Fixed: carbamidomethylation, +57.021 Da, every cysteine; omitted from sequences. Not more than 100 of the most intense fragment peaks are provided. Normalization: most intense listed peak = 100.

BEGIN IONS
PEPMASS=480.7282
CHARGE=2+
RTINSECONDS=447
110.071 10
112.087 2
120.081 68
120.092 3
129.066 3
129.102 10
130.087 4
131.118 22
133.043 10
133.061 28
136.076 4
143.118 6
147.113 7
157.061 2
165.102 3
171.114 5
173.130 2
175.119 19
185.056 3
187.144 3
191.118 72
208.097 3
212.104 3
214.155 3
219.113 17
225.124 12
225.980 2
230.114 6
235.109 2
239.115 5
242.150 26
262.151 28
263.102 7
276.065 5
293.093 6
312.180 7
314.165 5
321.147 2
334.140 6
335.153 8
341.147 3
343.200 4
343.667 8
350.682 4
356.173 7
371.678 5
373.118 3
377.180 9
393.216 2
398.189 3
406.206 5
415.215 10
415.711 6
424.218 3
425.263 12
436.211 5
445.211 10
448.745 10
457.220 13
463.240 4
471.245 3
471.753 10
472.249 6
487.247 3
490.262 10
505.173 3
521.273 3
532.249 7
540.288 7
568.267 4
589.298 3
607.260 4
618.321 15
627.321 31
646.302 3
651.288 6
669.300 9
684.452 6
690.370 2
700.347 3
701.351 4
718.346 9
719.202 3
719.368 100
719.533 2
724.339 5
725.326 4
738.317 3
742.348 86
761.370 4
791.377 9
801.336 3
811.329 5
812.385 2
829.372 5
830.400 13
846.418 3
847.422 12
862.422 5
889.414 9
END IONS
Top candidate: AFDSDIHR, confident
PTMs: none
Monoisotopic mass: 959.4461 Da
Precursor mass error: -4.4 ppm
Bond coverage: 7 of 7
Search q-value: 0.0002
Precursor neutral mass: 959.442 Da
Residues the ladder does not order: none
Peak annotations:
175.119	y1
312.180	y2
425.263	y3
540.288	y4
627.321	y5
314.165	y5(2+)
742.348	y6
371.678	y6(2+)
889.414	y7
445.211	y7(2+)
219.113	b2
334.140	b3
724.339	y6-18
725.326	y6-17
436.211	y7-18(2+)
191.118	a2
110.071	imm H
112.087	imm R-17
120.081	imm F
Probable co-eluting peptide: IQTQIDSR, 2+, precursor 480.76. Ions: b2 242.150, y2 262.151, b3 343.200, y3 377.180, y4 490.262, y5 618.321, y6 719.368, y7 847.422

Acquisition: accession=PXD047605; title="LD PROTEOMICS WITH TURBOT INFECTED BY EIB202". The sample is from Scophthalmus maximus. Recorded for this sample: material: liver lipid droplets; time: 48 hours post-injection; treatment: PBS injection (control). Digestion was done with trypsin. Setup: Q Exactive HF, HCD.